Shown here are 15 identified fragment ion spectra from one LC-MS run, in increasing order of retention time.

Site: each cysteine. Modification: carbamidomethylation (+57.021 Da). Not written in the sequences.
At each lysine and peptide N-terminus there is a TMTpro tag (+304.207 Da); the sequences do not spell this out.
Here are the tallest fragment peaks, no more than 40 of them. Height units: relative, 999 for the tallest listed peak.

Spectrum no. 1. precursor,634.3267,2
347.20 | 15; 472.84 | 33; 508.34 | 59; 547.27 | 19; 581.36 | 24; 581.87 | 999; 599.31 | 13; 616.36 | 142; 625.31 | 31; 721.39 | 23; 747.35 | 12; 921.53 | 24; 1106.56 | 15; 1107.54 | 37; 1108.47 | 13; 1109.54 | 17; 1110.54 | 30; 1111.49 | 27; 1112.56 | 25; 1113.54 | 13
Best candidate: SEAEAEATR, probable, 90%
Peak identities:
347.20 | 15 (y3); 472.84 | 33 (unknown); 508.34 | 59 (unknown); 547.27 | 19 (unknown); 581.36 | 24 (unknown); 581.87 | 999 (unknown); 599.31 | 13 (unknown); 616.36 | 142 (unknown); 625.31 | 31 (prec-H2O++); 721.39 | 23 (b4); 747.35 | 12 (unknown); 921.53 | 24 (b6); 1106.56 | 15 (unknown); 1107.54 | 37 (unknown); 1108.47 | 13 (unknown); 1109.54 | 17 (unknown); 1110.54 | 30 (unknown); 1111.49 | 27 (unknown); 1112.56 | 25 (unknown); 1113.54 | 13 (unknown)

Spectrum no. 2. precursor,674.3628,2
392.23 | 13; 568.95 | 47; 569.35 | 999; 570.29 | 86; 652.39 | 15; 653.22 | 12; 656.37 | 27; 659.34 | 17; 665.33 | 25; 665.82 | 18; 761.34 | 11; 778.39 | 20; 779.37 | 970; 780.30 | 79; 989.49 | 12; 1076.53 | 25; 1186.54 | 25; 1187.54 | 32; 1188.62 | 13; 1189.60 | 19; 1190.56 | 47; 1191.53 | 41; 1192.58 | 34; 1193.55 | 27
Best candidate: SGNTDPLSPR, probable, 90%
Peak identities:
392.23 | 13 (b1); 568.95 | 47 (unknown); 569.35 | 999 (y5); 570.29 | 86 (y5 13C); 652.39 | 15 (unknown); 653.22 | 12 (unknown); 656.37 | 27 (unknown); 659.34 | 17 (unknown); 665.33 | 25 (prec-H2O++); 665.82 | 18 (unknown); 761.34 | 11 (b5-H2O); 778.39 | 20 (unknown); 779.37 | 970 (b5); 780.30 | 79 (b5 13C); 989.49 | 12 (b7); 1076.53 | 25 (b8); 1186.54 | 25 (unknown); 1187.54 | 32 (unknown); 1188.62 | 13 (unknown); 1189.60 | 19 (unknown); 1190.56 | 47 (unknown); 1191.53 | 41 (unknown); 1192.58 | 34 (unknown); 1193.55 | 27 (unknown)

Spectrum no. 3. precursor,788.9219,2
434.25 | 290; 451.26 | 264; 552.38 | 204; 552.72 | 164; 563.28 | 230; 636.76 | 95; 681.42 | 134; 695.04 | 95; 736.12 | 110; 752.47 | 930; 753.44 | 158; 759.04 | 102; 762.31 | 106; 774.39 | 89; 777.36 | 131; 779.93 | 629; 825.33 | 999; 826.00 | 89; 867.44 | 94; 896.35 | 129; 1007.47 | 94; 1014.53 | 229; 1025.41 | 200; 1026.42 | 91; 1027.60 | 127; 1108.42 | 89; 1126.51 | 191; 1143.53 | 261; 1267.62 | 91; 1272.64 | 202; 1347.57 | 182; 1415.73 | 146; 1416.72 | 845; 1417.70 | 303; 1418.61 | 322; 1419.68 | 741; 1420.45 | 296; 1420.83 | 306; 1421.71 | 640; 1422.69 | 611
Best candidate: EEFDAETK, secure, 99%
Peak identities:
434.25 | 290 (b1); 451.26 | 264 (y1); 552.38 | 204 (y2); 552.72 | 164 (unknown); 563.28 | 230 (b2); 636.76 | 95 (unknown); 681.42 | 134 (y3); 695.04 | 95 (unknown); 736.12 | 110 (unknown); 752.47 | 930 (y4); 753.44 | 158 (y4 13C); 759.04 | 102 (unknown); 762.31 | 106 (unknown); 774.39 | 89 (unknown); 777.36 | 131 (unknown); 779.93 | 629 (prec-H2O++); 825.33 | 999 (b4); 826.00 | 89 (unknown); 867.44 | 94 (y5); 896.35 | 129 (b5); 1007.47 | 94 (b6-H2O); 1014.53 | 229 (y6); 1025.41 | 200 (b6); 1026.42 | 91 (b6 13C); 1027.60 | 127 (unknown); 1108.42 | 89 (b7-H2O); 1126.51 | 191 (b7); 1143.53 | 261 (y7); 1267.62 | 91 (unknown); 1272.64 | 202 (unknown); 1347.57 | 182 (unknown); 1415.73 | 146 (unknown); 1416.72 | 845 (unknown); 1417.70 | 303 (unknown); 1418.61 | 322 (unknown); 1419.68 | 741 (unknown); 1420.45 | 296 (unknown); 1420.83 | 306 (unknown); 1421.71 | 640 (unknown); 1422.69 | 611 (unknown)

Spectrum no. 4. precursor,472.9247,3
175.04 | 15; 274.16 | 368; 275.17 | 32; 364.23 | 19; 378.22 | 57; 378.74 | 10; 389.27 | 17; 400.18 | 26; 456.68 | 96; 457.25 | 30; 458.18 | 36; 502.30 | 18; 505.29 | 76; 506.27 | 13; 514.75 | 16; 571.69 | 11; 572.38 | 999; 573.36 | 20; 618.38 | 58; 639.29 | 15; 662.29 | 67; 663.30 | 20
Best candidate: AELHCLDVR, secure, 99%
Peak identities:
175.04 | 15 (unknown); 274.16 | 368 (y2); 275.17 | 32 (unknown); 364.23 | 19 (unknown); 378.22 | 57 (b4++); 378.74 | 10 (unknown); 389.27 | 17 (unknown); 400.18 | 26 (y6++); 456.68 | 96 (y7++); 457.25 | 30 (unknown); 458.18 | 36 (b5++); 502.30 | 18 (y4); 505.29 | 76 (b2); 506.27 | 13 (b2 13C); 514.75 | 16 (unknown); 571.69 | 11 (unknown); 572.38 | 999 (b7++); 573.36 | 20 (unknown); 618.38 | 58 (b3); 639.29 | 15 (unknown); 662.29 | 67 (y5); 663.30 | 20 (y5 13C)

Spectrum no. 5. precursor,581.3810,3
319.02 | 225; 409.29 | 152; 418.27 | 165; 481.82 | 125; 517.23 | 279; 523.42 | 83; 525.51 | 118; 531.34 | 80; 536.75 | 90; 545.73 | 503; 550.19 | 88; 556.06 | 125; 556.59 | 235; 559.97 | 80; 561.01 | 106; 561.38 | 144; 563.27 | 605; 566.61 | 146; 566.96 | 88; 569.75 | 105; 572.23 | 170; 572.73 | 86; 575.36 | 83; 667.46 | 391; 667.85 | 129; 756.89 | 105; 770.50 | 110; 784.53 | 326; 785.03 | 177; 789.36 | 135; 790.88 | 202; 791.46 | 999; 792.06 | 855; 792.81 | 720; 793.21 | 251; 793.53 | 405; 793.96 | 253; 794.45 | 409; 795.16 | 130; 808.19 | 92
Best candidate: LITAVVKPHR, probable, 90%
Peak identities:
319.02 | 225 (unknown); 409.29 | 152 (y3); 418.27 | 165 (b1); 481.82 | 125 (unknown); 517.23 | 279 (unknown); 523.42 | 83 (unknown); 525.51 | 118 (unknown); 531.34 | 80 (b2); 536.75 | 90 (unknown); 545.73 | 503 (unknown); 550.19 | 88 (unknown); 556.06 | 125 (y7++); 556.59 | 235 (unknown); 559.97 | 80 (unknown); 561.01 | 106 (unknown); 561.38 | 144 (unknown); 563.27 | 605 (unknown); 566.61 | 146 (unknown); 566.96 | 88 (unknown); 569.75 | 105 (unknown); 572.23 | 170 (unknown); 572.73 | 86 (unknown); 575.36 | 83 (unknown); 667.46 | 391 (b7++); 667.85 | 129 (unknown); 756.89 | 105 (unknown); 770.50 | 110 (unknown); 784.53 | 326 (b9++); 785.03 | 177 (unknown); 789.36 | 135 (unknown); 790.88 | 202 (unknown); 791.46 | 999 (unknown); 792.06 | 855 (unknown); 792.81 | 720 (unknown); 793.21 | 251 (unknown); 793.53 | 405 (unknown); 793.96 | 253 (unknown); 794.45 | 409 (unknown); 795.16 | 130 (unknown); 808.19 | 92 (unknown)

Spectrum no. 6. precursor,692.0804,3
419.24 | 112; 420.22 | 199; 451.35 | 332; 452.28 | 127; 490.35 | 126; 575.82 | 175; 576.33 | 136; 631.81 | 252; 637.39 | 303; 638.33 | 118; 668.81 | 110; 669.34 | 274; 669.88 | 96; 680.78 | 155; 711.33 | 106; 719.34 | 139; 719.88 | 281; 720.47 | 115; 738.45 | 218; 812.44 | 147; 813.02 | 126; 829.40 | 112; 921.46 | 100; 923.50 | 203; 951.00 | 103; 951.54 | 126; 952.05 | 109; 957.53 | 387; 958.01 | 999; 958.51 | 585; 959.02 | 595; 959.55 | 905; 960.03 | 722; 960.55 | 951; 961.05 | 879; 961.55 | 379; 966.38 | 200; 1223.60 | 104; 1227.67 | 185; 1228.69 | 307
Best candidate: LKEGNWTWK, secure, 99%
Peak identities:
419.24 | 112 (unknown); 420.22 | 199 (unknown); 451.35 | 332 (y1); 452.28 | 127 (y1 13C); 490.35 | 126 (b3++); 575.82 | 175 (b5++); 576.33 | 136 (unknown); 631.81 | 252 (unknown); 637.39 | 303 (y2); 638.33 | 118 (y2 13C); 668.81 | 110 (unknown); 669.34 | 274 (b6++); 669.88 | 96 (unknown); 680.78 | 155 (unknown); 711.33 | 106 (unknown); 719.34 | 139 (unknown); 719.88 | 281 (b7++); 720.47 | 115 (unknown); 738.45 | 218 (y3); 812.44 | 147 (b8++); 813.02 | 126 (unknown); 829.40 | 112 (y8++); 921.46 | 100 (unknown); 923.50 | 203 (unknown); 951.00 | 103 (unknown); 951.54 | 126 (a3); 952.05 | 109 (unknown); 957.53 | 387 (unknown); 958.01 | 999 (unknown); 958.51 | 585 (unknown); 959.02 | 595 (unknown); 959.55 | 905 (unknown); 960.03 | 722 (unknown); 960.55 | 951 (unknown); 961.05 | 879 (unknown); 961.55 | 379 (unknown); 966.38 | 200 (unknown); 1223.60 | 104 (unknown); 1227.67 | 185 (unknown); 1228.69 | 307 (unknown)

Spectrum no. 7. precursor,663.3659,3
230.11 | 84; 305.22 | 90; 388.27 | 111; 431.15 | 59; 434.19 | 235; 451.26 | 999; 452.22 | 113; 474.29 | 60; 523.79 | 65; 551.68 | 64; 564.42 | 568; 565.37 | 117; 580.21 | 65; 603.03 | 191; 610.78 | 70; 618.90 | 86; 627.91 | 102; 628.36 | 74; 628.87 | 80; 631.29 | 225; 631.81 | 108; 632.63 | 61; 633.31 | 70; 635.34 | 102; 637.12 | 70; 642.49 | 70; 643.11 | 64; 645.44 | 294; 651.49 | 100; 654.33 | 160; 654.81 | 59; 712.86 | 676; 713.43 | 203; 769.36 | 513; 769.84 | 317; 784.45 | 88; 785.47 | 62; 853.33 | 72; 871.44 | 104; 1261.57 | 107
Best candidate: GQLELDDEGYLK, secure, 99%
Peak identities:
230.11 | 84 (unknown); 305.22 | 90 (unknown); 388.27 | 111 (unknown); 431.15 | 59 (unknown); 434.19 | 235 (y1-NH3); 451.26 | 999 (y1); 452.22 | 113 (y1 13C); 474.29 | 60 (unknown); 523.79 | 65 (unknown); 551.68 | 64 (unknown); 564.42 | 568 (y2); 565.37 | 117 (y2 13C); 580.21 | 65 (unknown); 603.03 | 191 (b8++); 610.78 | 70 (unknown); 618.90 | 86 (unknown); 627.91 | 102 (unknown); 628.36 | 74 (unknown); 628.87 | 80 (unknown); 631.29 | 225 (b9++); 631.81 | 108 (unknown); 632.63 | 61 (unknown); 633.31 | 70 (unknown); 635.34 | 102 (unknown); 637.12 | 70 (unknown); 642.49 | 70 (unknown); 643.11 | 64 (unknown); 645.44 | 294 (unknown); 651.49 | 100 (unknown); 654.33 | 160 (unknown); 654.81 | 59 (unknown); 712.86 | 676 (b10++); 713.43 | 203 (unknown); 769.36 | 513 (b11++); 769.84 | 317 (unknown); 784.45 | 88 (y4); 785.47 | 62 (unknown); 853.33 | 72 (unknown); 871.44 | 104 (unknown); 1261.57 | 107 (b9)

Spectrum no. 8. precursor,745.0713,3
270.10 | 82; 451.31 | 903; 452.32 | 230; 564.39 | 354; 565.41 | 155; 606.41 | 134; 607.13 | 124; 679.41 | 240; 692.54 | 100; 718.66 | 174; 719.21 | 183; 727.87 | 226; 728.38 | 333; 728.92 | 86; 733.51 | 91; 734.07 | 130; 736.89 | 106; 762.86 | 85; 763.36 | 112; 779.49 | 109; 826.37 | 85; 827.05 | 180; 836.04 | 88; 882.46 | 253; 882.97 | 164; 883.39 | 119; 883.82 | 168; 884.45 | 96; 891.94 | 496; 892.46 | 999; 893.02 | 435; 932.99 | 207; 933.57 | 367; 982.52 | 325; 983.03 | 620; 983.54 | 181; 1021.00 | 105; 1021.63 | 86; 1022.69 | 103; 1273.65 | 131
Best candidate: FLNPTGNYNESQIK, probable, 90%
Peak identities:
270.10 | 82 (unknown); 451.31 | 903 (y1); 452.32 | 230 (unknown); 564.39 | 354 (y2); 565.41 | 155 (unknown); 606.41 | 134 (b8++); 607.13 | 124 (unknown); 679.41 | 240 (b3); 692.54 | 100 (y3); 718.66 | 174 (unknown); 719.21 | 183 (unknown); 727.87 | 226 (b10++); 728.38 | 333 (unknown); 728.92 | 86 (unknown); 733.51 | 91 (unknown); 734.07 | 130 (unknown); 736.89 | 106 (unknown); 762.86 | 85 (unknown); 763.36 | 112 (unknown); 779.49 | 109 (y4); 826.37 | 85 (unknown); 827.05 | 180 (unknown); 836.04 | 88 (unknown); 882.46 | 253 (y13-H2O++); 882.97 | 164 (unknown); 883.39 | 119 (unknown); 883.82 | 168 (unknown); 884.45 | 96 (unknown); 891.94 | 496 (b13++ or y13++); 892.46 | 999 (unknown); 893.02 | 435 (unknown); 932.99 | 207 (unknown); 933.57 | 367 (unknown); 982.52 | 325 (unknown); 983.03 | 620 (unknown); 983.54 | 181 (unknown); 1021.00 | 105 (unknown); 1021.63 | 86 (unknown); 1022.69 | 103 (y6); 1273.65 | 131 (unknown)

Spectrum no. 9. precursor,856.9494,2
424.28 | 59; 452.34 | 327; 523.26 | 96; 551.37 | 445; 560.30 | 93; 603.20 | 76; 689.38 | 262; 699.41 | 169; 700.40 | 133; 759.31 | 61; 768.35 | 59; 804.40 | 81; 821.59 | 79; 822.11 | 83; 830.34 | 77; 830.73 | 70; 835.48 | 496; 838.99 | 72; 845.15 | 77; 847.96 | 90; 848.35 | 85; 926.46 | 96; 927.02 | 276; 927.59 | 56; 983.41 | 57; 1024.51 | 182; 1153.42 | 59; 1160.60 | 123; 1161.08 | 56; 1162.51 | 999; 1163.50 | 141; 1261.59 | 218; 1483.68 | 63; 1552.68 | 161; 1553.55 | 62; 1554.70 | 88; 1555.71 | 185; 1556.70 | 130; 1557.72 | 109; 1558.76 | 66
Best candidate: FVPGFGDEIANSR, probable, 90%
Peak identities:
424.28 | 59 (a1); 452.34 | 327 (b1); 523.26 | 96 (a2); 551.37 | 445 (b2); 560.30 | 93 (y5); 603.20 | 76 (unknown); 689.38 | 262 (y6); 699.41 | 169 (unknown); 700.40 | 133 (unknown); 759.31 | 61 (unknown); 768.35 | 59 (unknown); 804.40 | 81 (y7); 821.59 | 79 (unknown); 822.11 | 83 (unknown); 830.34 | 77 (unknown); 830.73 | 70 (unknown); 835.48 | 496 (b5-NH3); 838.99 | 72 (unknown); 845.15 | 77 (unknown); 847.96 | 90 (prec-H2O++); 848.35 | 85 (unknown); 926.46 | 96 (unknown); 927.02 | 276 (unknown); 927.59 | 56 (unknown); 983.41 | 57 (unknown); 1024.51 | 182 (b7); 1153.42 | 59 (unknown); 1160.60 | 123 (unknown); 1161.08 | 56 (unknown); 1162.51 | 999 (y11); 1163.50 | 141 (y11 13C); 1261.59 | 218 (y12); 1483.68 | 63 (unknown); 1552.68 | 161 (unknown); 1553.55 | 62 (unknown); 1554.70 | 88 (unknown); 1555.71 | 185 (unknown); 1556.70 | 130 (unknown); 1557.72 | 109 (unknown); 1558.76 | 66 (unknown)

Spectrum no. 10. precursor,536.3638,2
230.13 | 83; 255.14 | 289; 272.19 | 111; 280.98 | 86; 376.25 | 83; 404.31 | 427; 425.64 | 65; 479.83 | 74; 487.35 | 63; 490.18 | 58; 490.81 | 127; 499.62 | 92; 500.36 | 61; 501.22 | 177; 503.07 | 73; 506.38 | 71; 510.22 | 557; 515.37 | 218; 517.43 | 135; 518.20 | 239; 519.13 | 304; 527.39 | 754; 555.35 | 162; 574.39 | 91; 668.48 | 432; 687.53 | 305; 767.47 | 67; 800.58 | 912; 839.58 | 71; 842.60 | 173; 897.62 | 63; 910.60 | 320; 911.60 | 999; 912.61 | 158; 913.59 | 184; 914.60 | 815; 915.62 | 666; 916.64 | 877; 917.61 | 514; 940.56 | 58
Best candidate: VLGLLPR, secure, 99%
Peak identities:
230.13 | 83 (unknown); 255.14 | 289 (y2-NH3); 272.19 | 111 (y2); 280.98 | 86 (unknown); 376.25 | 83 (a1); 404.31 | 427 (b1); 425.64 | 65 (unknown); 479.83 | 74 (unknown); 487.35 | 63 (unknown); 490.18 | 58 (unknown); 490.81 | 127 (unknown); 499.62 | 92 (unknown); 500.36 | 61 (b2-NH3); 501.22 | 177 (unknown); 503.07 | 73 (unknown); 506.38 | 71 (unknown); 510.22 | 557 (unknown); 515.37 | 218 (unknown); 517.43 | 135 (b2); 518.20 | 239 (unknown); 519.13 | 304 (unknown); 527.39 | 754 (prec-H2O++); 555.35 | 162 (y5); 574.39 | 91 (b3); 668.48 | 432 (y6); 687.53 | 305 (b4); 767.47 | 67 (unknown); 800.58 | 912 (b5); 839.58 | 71 (unknown); 842.60 | 173 (unknown); 897.62 | 63 (b6); 910.60 | 320 (unknown); 911.60 | 999 (unknown); 912.61 | 158 (unknown); 913.59 | 184 (unknown); 914.60 | 815 (unknown); 915.62 | 666 (unknown); 916.64 | 877 (unknown); 917.61 | 514 (unknown); 940.56 | 58 (unknown)

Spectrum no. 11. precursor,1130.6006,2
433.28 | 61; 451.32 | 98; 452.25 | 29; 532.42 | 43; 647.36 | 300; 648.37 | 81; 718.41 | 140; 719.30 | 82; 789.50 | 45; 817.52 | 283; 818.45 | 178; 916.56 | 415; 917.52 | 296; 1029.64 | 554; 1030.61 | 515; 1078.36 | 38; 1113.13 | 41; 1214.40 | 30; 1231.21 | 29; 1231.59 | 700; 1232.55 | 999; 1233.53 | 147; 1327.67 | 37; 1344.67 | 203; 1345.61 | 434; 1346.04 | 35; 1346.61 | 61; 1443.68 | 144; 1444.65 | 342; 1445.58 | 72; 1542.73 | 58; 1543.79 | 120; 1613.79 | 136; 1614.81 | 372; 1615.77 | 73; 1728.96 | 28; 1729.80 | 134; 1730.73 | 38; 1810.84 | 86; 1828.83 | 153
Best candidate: QVDAVVLPGGFSYGDYLR, probable, 90%
Peak identities:
433.28 | 61 (unknown); 451.32 | 98 (y3); 452.25 | 29 (y3 13C); 532.42 | 43 (b2); 647.36 | 300 (b3); 648.37 | 81 (b3 13C); 718.41 | 140 (b4); 719.30 | 82 (b4 13C); 789.50 | 45 (a5); 817.52 | 283 (b5); 818.45 | 178 (b5 13C); 916.56 | 415 (b6); 917.52 | 296 (b6 13C); 1029.64 | 554 (b7); 1030.61 | 515 (unknown); 1078.36 | 38 (unknown); 1113.13 | 41 (unknown); 1214.40 | 30 (unknown); 1231.21 | 29 (unknown); 1231.59 | 700 (y11); 1232.55 | 999 (unknown); 1233.53 | 147 (unknown); 1327.67 | 37 (y12-NH3); 1344.67 | 203 (y12); 1345.61 | 434 (unknown); 1346.04 | 35 (unknown); 1346.61 | 61 (unknown); 1443.68 | 144 (y13); 1444.65 | 342 (unknown); 1445.58 | 72 (unknown); 1542.73 | 58 (y14); 1543.79 | 120 (unknown); 1613.79 | 136 (y15); 1614.81 | 372 (unknown); 1615.77 | 73 (unknown); 1728.96 | 28 (y16); 1729.80 | 134 (unknown); 1730.73 | 38 (unknown); 1810.84 | 86 (y17-NH3); 1828.83 | 153 (unknown)

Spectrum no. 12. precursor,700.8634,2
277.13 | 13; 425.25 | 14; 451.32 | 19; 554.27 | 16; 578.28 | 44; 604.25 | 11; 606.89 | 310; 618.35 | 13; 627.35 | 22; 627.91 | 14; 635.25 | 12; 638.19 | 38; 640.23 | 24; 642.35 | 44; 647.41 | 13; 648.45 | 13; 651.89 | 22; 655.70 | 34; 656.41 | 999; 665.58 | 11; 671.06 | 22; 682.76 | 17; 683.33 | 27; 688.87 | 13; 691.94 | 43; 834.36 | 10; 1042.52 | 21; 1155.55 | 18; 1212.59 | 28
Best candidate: YVWCELGVA, probable, 90%
Peak identities:
277.13 | 13 (unknown); 425.25 | 14 (unknown); 451.32 | 19 (unknown); 554.27 | 16 (unknown); 578.28 | 44 (unknown); 604.25 | 11 (unknown); 606.89 | 310 (unknown); 618.35 | 13 (unknown); 627.35 | 22 (unknown); 627.91 | 14 (unknown); 635.25 | 12 (unknown); 638.19 | 38 (unknown); 640.23 | 24 (unknown); 642.35 | 44 (unknown); 647.41 | 13 (unknown); 648.45 | 13 (unknown); 651.89 | 22 (unknown); 655.70 | 34 (unknown); 656.41 | 999 (unknown); 665.58 | 11 (unknown); 671.06 | 22 (unknown); 682.76 | 17 (unknown); 683.33 | 27 (unknown); 688.87 | 13 (unknown); 691.94 | 43 (prec-H2O++); 834.36 | 10 (unknown); 1042.52 | 21 (b5); 1155.55 | 18 (b6); 1212.59 | 28 (b7)

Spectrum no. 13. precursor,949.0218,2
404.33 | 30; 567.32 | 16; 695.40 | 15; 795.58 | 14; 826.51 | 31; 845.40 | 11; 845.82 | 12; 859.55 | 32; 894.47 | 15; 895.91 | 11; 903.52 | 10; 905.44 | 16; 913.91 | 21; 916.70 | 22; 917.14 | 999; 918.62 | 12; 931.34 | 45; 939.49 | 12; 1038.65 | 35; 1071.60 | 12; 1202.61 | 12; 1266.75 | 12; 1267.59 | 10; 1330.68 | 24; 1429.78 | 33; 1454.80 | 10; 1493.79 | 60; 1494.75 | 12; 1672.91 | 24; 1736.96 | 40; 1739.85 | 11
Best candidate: VYGAMLVGM[Oxidation]LVGGGPR, probable, 90%
Peak identities:
404.33 | 30 (b1); 567.32 | 16 (b2); 695.40 | 15 (b4); 795.58 | 14 (unknown); 826.51 | 31 (b5); 845.40 | 11 (unknown); 845.82 | 12 (unknown); 859.55 | 32 (y9); 894.47 | 15 (unknown); 895.91 | 11 (unknown); 903.52 | 10 (unknown); 905.44 | 16 (unknown); 913.91 | 21 (unknown); 916.70 | 22 (unknown); 917.14 | 999 (unknown); 918.62 | 12 (unknown); 931.34 | 45 (unknown); 939.49 | 12 (b6); 1038.65 | 35 (b7); 1071.60 | 12 (unknown); 1202.61 | 12 (unknown); 1266.75 | 12 (unknown); 1267.59 | 10 (unknown); 1330.68 | 24 (y14); 1429.78 | 33 (unknown); 1454.80 | 10 (b11); 1493.79 | 60 (unknown); 1494.75 | 12 (unknown); 1672.91 | 24 (unknown); 1736.96 | 40 (unknown); 1739.85 | 11 (unknown)

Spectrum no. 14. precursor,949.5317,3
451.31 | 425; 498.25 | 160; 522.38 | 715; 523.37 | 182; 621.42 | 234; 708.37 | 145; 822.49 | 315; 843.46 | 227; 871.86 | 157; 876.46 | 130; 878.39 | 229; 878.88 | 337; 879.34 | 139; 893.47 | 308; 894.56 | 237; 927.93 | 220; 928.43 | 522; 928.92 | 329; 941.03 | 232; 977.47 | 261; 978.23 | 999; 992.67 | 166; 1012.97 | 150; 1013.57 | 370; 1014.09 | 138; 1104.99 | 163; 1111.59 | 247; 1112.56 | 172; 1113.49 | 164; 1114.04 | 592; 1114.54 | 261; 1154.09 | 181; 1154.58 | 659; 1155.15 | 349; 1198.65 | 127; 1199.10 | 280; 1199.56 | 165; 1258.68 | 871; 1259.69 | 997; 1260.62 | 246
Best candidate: VDPPDAVLFPEEAAVVANSVAK, probable, 90%
Peak identities:
451.31 | 425 (y1); 498.25 | 160 (unknown); 522.38 | 715 (y2); 523.37 | 182 (y2 13C); 621.42 | 234 (y3); 708.37 | 145 (y4); 822.49 | 315 (y5); 843.46 | 227 (unknown); 871.86 | 157 (unknown); 876.46 | 130 (y6-NH3); 878.39 | 229 (unknown); 878.88 | 337 (b14++); 879.34 | 139 (unknown); 893.47 | 308 (y6); 894.56 | 237 (unknown); 927.93 | 220 (unknown); 928.43 | 522 (b15++); 928.92 | 329 (unknown); 941.03 | 232 (unknown); 977.47 | 261 (b16++); 978.23 | 999 (unknown); 992.67 | 166 (y7); 1012.97 | 150 (b17++); 1013.57 | 370 (unknown); 1014.09 | 138 (unknown); 1104.99 | 163 (unknown); 1111.59 | 247 (b8); 1112.56 | 172 (b8 13C); 1113.49 | 164 (unknown); 1114.04 | 592 (b19++); 1114.54 | 261 (unknown); 1154.09 | 181 (b20-H2O++); 1154.58 | 659 (unknown); 1155.15 | 349 (unknown); 1198.65 | 127 (unknown); 1199.10 | 280 (b21++); 1199.56 | 165 (unknown); 1258.68 | 871 (b9); 1259.69 | 997 (unknown); 1260.62 | 246 (unknown)

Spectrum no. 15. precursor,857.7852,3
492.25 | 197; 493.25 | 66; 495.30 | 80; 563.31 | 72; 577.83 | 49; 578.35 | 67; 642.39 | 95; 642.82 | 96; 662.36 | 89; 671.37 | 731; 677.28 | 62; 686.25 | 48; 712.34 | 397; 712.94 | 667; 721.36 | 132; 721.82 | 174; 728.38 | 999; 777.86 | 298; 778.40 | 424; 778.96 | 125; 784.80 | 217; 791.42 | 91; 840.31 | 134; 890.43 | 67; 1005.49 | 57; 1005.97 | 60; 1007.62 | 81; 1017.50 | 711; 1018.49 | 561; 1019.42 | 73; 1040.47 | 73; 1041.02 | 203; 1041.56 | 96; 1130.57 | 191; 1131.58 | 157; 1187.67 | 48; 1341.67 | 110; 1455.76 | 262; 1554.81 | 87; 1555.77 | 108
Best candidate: FGQALSVFESALPEEVAGPYR, probable, 90%
Peak identities:
492.25 | 197 (y4); 493.25 | 66 (y4 13C); 495.30 | 80 (unknown); 563.31 | 72 (y5); 577.83 | 49 (b8++); 578.35 | 67 (unknown); 642.39 | 95 (b9++); 642.82 | 96 (unknown); 662.36 | 89 (y6); 671.37 | 731 (unknown); 677.28 | 62 (unknown); 686.25 | 48 (unknown); 712.34 | 397 (b11-H2O++); 712.94 | 667 (unknown); 721.36 | 132 (unknown); 721.82 | 174 (b11++); 728.38 | 999 (unknown); 777.86 | 298 (unknown); 778.40 | 424 (b12++); 778.96 | 125 (unknown); 784.80 | 217 (unknown); 791.42 | 91 (y7); 840.31 | 134 (unknown); 890.43 | 67 (b6-H2O); 1005.49 | 57 (b16++); 1005.97 | 60 (unknown); 1007.62 | 81 (b7); 1017.50 | 711 (y9); 1018.49 | 561 (y9 13C); 1019.42 | 73 (unknown); 1040.47 | 73 (unknown); 1041.02 | 203 (b17++); 1041.56 | 96 (unknown); 1130.57 | 191 (y10); 1131.58 | 157 (y10 13C); 1187.67 | 48 (unknown); 1341.67 | 110 (unknown); 1455.76 | 262 (unknown); 1554.81 | 87 (b12); 1555.77 | 108 (unknown)

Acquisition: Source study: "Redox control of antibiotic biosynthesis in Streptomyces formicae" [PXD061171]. Origin (species): Streptomyces formicae. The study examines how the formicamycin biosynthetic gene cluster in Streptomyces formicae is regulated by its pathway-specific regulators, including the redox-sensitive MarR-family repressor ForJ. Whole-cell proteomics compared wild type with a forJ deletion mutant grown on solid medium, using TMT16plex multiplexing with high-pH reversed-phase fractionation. Cleaved with trypsin. Acquisition: CID on Orbitrap Eclipse. Fragments were measured at unit resolution, so match them within 0.5 m/z.